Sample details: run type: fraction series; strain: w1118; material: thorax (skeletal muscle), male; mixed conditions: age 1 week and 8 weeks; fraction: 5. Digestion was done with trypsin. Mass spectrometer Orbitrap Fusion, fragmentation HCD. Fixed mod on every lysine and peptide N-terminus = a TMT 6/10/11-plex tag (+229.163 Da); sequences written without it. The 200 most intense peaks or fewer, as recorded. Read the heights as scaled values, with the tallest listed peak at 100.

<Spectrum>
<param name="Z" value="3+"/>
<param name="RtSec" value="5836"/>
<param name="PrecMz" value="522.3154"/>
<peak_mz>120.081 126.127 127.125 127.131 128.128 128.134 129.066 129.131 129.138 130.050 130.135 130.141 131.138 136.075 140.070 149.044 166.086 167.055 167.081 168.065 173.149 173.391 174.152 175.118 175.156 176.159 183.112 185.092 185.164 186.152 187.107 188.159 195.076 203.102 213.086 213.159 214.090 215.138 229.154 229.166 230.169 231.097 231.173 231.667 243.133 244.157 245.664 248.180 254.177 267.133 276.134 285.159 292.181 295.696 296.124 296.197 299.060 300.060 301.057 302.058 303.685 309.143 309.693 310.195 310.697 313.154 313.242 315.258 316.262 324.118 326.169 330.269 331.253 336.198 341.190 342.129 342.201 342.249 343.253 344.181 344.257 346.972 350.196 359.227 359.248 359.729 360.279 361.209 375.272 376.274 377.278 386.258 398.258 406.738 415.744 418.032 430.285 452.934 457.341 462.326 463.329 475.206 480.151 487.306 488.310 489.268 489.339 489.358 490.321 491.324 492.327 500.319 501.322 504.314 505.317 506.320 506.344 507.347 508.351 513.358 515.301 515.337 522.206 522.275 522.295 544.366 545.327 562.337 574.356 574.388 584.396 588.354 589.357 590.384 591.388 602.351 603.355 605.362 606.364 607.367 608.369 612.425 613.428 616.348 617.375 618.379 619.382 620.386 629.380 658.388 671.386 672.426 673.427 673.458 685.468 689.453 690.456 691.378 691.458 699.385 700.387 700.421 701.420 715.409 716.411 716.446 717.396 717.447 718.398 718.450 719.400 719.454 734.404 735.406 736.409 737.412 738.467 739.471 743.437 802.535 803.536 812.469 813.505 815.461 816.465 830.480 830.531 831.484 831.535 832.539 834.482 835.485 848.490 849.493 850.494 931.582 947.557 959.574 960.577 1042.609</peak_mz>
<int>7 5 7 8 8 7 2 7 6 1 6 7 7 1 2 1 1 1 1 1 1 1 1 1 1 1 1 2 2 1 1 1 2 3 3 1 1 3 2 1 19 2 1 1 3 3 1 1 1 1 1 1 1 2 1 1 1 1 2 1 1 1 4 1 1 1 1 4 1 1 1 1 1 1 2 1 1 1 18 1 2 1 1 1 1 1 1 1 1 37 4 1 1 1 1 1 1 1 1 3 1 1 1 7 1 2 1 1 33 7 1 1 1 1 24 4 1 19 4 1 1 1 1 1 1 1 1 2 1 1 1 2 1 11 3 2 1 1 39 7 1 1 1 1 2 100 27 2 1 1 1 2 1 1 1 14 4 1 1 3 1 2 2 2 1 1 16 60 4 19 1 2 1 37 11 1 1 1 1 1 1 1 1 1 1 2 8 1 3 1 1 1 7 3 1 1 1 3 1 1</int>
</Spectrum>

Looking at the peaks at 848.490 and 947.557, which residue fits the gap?
The observed gap, 99.067, agrees with the residue mass of valine (V), 99.068.

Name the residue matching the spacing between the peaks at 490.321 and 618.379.
Observed 128.058, residue mass 128.059, matched to glutamine (Q).

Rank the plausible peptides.
LFQVIETEK, 99%

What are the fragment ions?
imm F: 120.081
tag reporter: 126.127
tag reporter: 127.125
tag reporter: 127.131
tag reporter: 128.128
tag reporter: 128.134
tag reporter: 129.131
tag reporter: 129.138
tag reporter: 130.135
tag reporter: 130.141
tag reporter: 131.138
int VI-28: 185.164
int ET-28: 203.102
int ET-18: 213.086
int VI: 213.159
int ET-18 13C: 214.090
int IE-28: 215.138
intact tag: 230.169
int ET: 231.097
intact tag 13C: 231.173
int IE: 243.133
y2-18(2+): 244.157
int FQ: 276.134
y3(2+): 303.685
a1: 315.258
a1 13C: 316.262
int IET-18: 326.169
int VIE: 342.201
b1: 343.253
int IET: 344.181
b1 13C: 344.257
y1-17: 359.248
y1: 376.274
y1 13C: 377.278
y5-18(2+): 415.744
a2: 462.326
a2 13C: 463.329
y2-18: 487.306
y2-18 13C: 488.310
b2: 490.321
b2 13C: 491.324
b2 13C2: 492.327
y2: 505.317
y2 13C: 506.320
y3-18: 588.354
y3-18 13C: 589.357
a3: 590.384
a3 13C: 591.388
y3: 606.364
y3 13C: 607.367
y3 13C2: 608.369
b3: 618.379
b3 13C: 619.382
b3 13C2: 620.386
a4: 689.453
a4 13C: 690.456
a4 13C2: 691.458
b4-17: 700.421
y4-18: 717.396
b4: 717.447
y4-18 13C: 718.398
b4 13C: 718.450
y4-18 13C2: 719.400
b4 13C2: 719.454
y4: 735.406
y4 13C: 736.409
y4 13C2: 737.412
a5: 802.535
a5 13C: 803.536
b5-17: 813.505
y5-18: 830.480
b5: 830.531
y5-18 13C: 831.484
b5 13C: 831.535
b5 13C2: 832.539
y5: 848.490
y5 13C: 849.493
y5 13C2: 850.494
a6: 931.582
y6: 947.557
b6: 959.574
b6 13C: 960.577
b7-18: 1042.609

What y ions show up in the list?
y1, y2, y3, y4, y5 and y6.

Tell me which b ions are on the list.
b1, b2, b3, b4, b5 and b6.